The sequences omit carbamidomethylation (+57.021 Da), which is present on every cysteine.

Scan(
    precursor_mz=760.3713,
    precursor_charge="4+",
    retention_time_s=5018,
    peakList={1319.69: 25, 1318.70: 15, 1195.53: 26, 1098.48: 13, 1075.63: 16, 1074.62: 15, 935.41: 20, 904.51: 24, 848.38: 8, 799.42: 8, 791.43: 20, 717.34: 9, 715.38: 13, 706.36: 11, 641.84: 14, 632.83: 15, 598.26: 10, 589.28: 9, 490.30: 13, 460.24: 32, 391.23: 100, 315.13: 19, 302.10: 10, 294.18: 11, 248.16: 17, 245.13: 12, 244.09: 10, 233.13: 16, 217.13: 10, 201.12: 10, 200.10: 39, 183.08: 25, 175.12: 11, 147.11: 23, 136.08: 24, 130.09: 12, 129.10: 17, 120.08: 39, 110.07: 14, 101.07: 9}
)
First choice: VLHDSSKDSITVFVSN[Deamidated]LPYSMQEPDTK
ID confidence: probable, 85%
Alternatives: none of these - unlikely, 15%
Formula: C133H208N32O47S | Calculated mass: 3037.4590 Da | Intensity explained: 50% | Protein match: Spliceosome associated factor 3, U4/U6 recycling protein (SART3, Q15020) | Residues: 695-721 | Stretches of unproven order: V1-D4, S5-V12, V14-L17, P24-D25
Fragment matches:
m/z 147.11: y1
m/z 248.16: y2
m/z 460.24: y4
m/z 589.28: y5
m/z 717.34: y6
m/z 848.38: y7
m/z 935.41: y8
m/z 1098.48: y9
m/z 1195.53: y10
m/z 598.26: y10²⁺
m/z 233.13: b4²⁺
m/z 641.84: b12²⁺
m/z 715.38: b13²⁺
m/z 129.10: y1-H2O
m/z 130.09: y1-NH3
m/z 632.83: b12-H2O²⁺
m/z 706.36: b13-H2O²⁺
m/z 799.42: b15-H2O²⁺
m/z 201.12: int SI
m/z 101.07: immonium Q
m/z 110.07: immonium H
m/z 120.08: immonium F
m/z 136.08: immonium Y

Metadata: Species: Homo sapiens. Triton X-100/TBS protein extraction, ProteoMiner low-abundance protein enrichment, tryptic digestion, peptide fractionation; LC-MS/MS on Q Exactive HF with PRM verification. Peptides were generated by digestion with trypsin. Fragment ions were generated by HCD.